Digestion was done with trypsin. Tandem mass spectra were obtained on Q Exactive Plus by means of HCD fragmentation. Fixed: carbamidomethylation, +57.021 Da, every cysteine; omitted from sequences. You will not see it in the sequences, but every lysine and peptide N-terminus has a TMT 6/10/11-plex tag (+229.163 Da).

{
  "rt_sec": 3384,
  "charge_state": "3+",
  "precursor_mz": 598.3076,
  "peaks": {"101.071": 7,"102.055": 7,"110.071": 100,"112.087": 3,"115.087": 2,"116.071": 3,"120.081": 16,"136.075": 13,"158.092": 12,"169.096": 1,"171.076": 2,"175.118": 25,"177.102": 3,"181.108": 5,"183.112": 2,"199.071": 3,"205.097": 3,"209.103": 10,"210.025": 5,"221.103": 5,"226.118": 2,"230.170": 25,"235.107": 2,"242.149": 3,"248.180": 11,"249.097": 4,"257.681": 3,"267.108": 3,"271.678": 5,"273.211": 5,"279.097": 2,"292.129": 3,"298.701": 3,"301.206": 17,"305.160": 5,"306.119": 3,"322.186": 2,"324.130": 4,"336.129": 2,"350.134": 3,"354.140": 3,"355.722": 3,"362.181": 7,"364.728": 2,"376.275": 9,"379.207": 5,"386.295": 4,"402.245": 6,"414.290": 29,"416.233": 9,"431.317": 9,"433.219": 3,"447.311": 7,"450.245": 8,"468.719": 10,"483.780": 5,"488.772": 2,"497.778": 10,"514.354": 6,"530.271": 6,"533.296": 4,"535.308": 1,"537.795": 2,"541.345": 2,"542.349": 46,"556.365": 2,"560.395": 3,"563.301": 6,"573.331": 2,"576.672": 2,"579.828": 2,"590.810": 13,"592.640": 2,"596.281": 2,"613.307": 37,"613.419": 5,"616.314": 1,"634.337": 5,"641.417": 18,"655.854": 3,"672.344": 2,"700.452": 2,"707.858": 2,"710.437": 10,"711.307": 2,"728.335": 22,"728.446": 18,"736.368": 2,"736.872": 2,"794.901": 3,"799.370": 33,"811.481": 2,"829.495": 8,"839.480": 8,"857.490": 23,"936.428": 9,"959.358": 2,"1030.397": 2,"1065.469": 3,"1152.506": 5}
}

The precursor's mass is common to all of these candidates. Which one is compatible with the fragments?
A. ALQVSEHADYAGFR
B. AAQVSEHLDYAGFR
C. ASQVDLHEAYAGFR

A: ALQVSEHADYAGFR. b and y ions matched: 23 for A, 12 for B and 10 for C.

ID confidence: secure
Peak labels:
110.071  Imm-H
542.349  b3+
613.307  y5+
799.370  y7+
414.290  b2+
230.170  cleaved tag
175.118  y1+
857.490  b6+
728.335  y6+
641.417  b4+
728.446  b5+
301.206  b1+
120.081  Imm-F
590.810  b9++
136.075  Imm-Y
158.092  y1-NH3+
209.103  int HA
468.719  y8++
497.778  b7++
710.437  b5-H2O+
936.428  y8+
829.495  a6+
839.480  b6-H2O+
450.245  y4+
102.055  Imm-E
101.071  Imm-Q
362.181  y3-NH3+
514.354  a3+
613.419  a4+
1152.506  y10+
273.211  a1+
181.108  int HA-CO
305.160  y2-NH3+
379.207  y3+
533.296  b8++
324.130  int HAD
249.097  int EH-H2O
386.295  a2+
433.219  y4-NH3+
267.108  int EH
1065.469  y9+
177.102  int GF-CO
112.087  Imm-R-NH3
292.129  int YAG
205.097  int GF
354.140  int SEH
242.149  int LQ
350.134  int ADY
707.858  b11++
596.281  y5-NH3+
700.452  a5+
336.129  int SEH-H2O
279.097  int DY
672.344  b10++
488.772  b7-H2O++
322.186  y2+
592.640  parent-NH3+++
711.307  y6-NH3+
736.872  b12++ M+1
736.368  b12++
235.107  int YA